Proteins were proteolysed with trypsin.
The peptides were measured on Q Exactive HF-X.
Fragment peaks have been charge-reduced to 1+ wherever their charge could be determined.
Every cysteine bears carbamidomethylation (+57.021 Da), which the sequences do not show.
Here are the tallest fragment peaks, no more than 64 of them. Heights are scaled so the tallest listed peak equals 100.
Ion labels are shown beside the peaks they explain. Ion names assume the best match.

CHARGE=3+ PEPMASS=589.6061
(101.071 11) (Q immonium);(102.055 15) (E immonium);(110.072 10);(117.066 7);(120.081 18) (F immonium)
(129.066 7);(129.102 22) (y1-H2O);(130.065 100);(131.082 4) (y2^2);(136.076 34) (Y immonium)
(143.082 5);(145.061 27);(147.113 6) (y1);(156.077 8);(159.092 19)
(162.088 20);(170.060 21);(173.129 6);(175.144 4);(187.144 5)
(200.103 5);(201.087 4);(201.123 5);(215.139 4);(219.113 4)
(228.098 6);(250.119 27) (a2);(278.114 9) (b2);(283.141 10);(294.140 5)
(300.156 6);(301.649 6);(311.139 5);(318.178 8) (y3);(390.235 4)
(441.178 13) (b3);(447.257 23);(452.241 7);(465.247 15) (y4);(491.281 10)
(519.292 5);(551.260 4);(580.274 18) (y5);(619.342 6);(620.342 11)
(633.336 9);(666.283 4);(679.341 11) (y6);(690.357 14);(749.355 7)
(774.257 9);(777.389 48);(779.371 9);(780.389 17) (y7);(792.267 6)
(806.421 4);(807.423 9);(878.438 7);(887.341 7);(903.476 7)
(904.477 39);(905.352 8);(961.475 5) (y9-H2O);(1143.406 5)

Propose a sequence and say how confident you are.
* NYYFAEAQTVDFGNK | very high, 99%